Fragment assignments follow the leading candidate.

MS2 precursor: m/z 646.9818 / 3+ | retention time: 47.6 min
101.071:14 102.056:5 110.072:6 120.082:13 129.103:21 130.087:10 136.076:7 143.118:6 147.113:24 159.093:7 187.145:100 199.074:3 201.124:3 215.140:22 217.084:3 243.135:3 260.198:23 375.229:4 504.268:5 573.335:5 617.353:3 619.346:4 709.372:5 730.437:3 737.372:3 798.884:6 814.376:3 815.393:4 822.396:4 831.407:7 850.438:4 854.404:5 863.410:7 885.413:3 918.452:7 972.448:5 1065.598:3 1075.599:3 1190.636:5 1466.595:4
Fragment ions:
a2	187.145
y1	147.113
y2	260.198
b2	215.140
y1-H2O	129.103
y1-NH3	130.087
y4	504.268
Imm-E	102.056
y3	375.229
y5	617.353
int DT	217.084
int DT-H2O	199.074
int LE	243.135
y6	730.437
Call: TLEDGSM[Oxidation]DTDKLIEDIK
P(correct): 0.90
Not ruled out: none
Explained intensity: 61%
Bonds covered: 7 of 16
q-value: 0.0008
Protein's organism: Saccharomyces cerevisiae
Order not fixed by the main ion series: T1-L2, E3-K11

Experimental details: Taxon: Saccharomyces cerevisiae. The study screens AMPylated (and phosphorylated) proteins in yeast mitochondria from wild-type cells and cells lacking the SelO-family AMPylase Fmp40. Percoll-purified mitochondria from both strains were analysed label-free, alongside Trx3-myc pull-downs from both backgrounds. A role for Atp16 serine 29 modification in ATP synthase coupling was then tested with point mutants. Sample conditions: material: mitochondria; genotype: fmp40 deletion; method: Orbitrap Exploris 480, DDA positive mode. The digest was prepared with trypsin. Fragmentation method: HCD.